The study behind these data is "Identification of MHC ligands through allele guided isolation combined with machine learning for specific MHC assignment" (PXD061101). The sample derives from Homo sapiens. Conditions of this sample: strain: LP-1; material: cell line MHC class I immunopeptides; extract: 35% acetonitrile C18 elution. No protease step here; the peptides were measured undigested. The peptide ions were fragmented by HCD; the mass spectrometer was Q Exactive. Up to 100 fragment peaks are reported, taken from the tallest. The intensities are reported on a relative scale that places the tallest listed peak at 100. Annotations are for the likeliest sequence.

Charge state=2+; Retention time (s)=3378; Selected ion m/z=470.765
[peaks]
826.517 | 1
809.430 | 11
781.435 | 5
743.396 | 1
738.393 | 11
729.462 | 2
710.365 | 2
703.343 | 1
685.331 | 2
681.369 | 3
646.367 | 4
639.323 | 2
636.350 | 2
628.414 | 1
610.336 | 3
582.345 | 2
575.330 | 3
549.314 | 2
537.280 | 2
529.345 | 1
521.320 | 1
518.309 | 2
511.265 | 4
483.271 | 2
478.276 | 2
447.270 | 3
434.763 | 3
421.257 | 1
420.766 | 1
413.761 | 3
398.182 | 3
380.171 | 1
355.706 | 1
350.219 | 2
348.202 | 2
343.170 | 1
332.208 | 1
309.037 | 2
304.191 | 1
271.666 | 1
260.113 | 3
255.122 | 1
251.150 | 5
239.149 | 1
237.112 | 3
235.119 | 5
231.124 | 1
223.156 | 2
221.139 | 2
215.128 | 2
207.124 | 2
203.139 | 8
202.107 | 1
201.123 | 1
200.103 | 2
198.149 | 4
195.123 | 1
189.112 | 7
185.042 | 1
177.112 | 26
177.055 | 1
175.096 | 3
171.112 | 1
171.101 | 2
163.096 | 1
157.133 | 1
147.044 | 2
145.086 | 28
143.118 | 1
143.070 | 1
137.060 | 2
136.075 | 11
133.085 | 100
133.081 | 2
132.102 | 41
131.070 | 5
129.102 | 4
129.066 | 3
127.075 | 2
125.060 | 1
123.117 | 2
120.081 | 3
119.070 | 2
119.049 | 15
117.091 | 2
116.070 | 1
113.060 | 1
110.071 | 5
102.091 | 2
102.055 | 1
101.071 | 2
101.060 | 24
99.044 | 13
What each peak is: y(1) (132.102) | y(2) (203.139) | b(3) (398.182) | b(4) (511.265) | b(5) (610.336) | b(6) (681.369) | b(7) (738.393) | b(8) (809.430) | b(3)-18 (380.171) | a(4) (483.271) | a(8) (781.435) | int(AGA) (200.103) | int(PHL) (348.202) | int(HLV) (350.219) | int(HLVA) (421.257) | int(PHLV) (447.270) | int(PHLVA) (518.309) | int(PHLVAG) (575.330) | imm H (110.071) | imm Y (136.075)
Best match: YPHLVAGAL
Probability: 99%
Chemical formula: C45H69N11O11; Theoretical neutral mass: 939.5178 Da; Intensity explained: 26%; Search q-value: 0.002; Precursor neutral mass: 939.515 Da